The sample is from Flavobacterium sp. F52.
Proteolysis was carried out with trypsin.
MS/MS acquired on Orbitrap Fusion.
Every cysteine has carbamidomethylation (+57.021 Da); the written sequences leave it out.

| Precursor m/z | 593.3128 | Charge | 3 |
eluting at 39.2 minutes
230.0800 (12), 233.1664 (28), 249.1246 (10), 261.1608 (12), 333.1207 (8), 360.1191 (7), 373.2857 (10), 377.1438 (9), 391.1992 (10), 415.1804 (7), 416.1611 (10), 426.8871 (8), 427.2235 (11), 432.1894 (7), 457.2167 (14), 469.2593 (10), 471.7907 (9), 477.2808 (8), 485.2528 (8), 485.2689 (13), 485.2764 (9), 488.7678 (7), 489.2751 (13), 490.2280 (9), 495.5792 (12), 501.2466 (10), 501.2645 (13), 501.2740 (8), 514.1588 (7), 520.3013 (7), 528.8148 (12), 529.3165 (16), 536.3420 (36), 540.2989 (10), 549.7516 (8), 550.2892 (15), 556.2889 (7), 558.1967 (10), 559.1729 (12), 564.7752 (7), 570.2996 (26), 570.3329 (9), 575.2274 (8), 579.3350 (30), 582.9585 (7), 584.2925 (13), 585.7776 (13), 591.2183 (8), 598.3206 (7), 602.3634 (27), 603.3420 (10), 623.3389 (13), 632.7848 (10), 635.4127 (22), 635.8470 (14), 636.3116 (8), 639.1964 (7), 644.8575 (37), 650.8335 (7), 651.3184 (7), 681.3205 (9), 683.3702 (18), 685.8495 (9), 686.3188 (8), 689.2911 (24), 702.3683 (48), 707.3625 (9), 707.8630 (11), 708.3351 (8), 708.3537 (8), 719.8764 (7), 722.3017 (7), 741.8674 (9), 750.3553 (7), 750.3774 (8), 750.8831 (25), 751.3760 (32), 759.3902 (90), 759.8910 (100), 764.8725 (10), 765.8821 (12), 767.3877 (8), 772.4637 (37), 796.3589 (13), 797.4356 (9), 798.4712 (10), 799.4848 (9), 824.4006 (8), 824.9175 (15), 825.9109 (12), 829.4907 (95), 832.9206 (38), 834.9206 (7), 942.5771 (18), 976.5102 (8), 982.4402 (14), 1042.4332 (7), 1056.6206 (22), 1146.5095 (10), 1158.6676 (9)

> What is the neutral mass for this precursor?
1776.917 Da, i.e. (m/z − 1.00728) × 3.

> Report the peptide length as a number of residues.
The peptide is 15 residues long.

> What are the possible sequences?
- LFNDMTNLGHVYIIK (confidence 99%)

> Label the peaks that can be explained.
{"y_3 +IIK": 373.2857, "y_4 +Y": 536.3420, "y_5 +V": 635.4127, "y_6 +H": 772.4637, "y_7 +G": 829.4907, "y_8 +L": 942.5771, "y_8 2+": 471.7907, "y_9 +N": 1056.6206, "y_9 2+": 528.8148, "y_10 2+ +T": 579.3350, "y_11 2+ +M": 644.8575, "y_12 2+ +D": 702.3683, "y_13 2+ +N": 759.3902, "y_14 2+ +F": 832.9206, "b_2 +LF": 261.1608, "b_4 +ND": 490.2280, "y_9-NH3 2+": 520.3013, "y_10-H2O 2+": 570.3329, "y_11-H2O 2+": 635.8470, "y_13-H2O 2+": 750.3774, "y_14-NH3 2+": 824.4006, "a_2": 233.1664, "internal-FND": 377.1438, "internal-GHVY": 457.2167, "y_13 2+ M+1": 759.8910}

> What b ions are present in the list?
b2 and b4.

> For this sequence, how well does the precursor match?
The theoretical value, m/z 593.3150, yields a relative error of -3.8 ppm.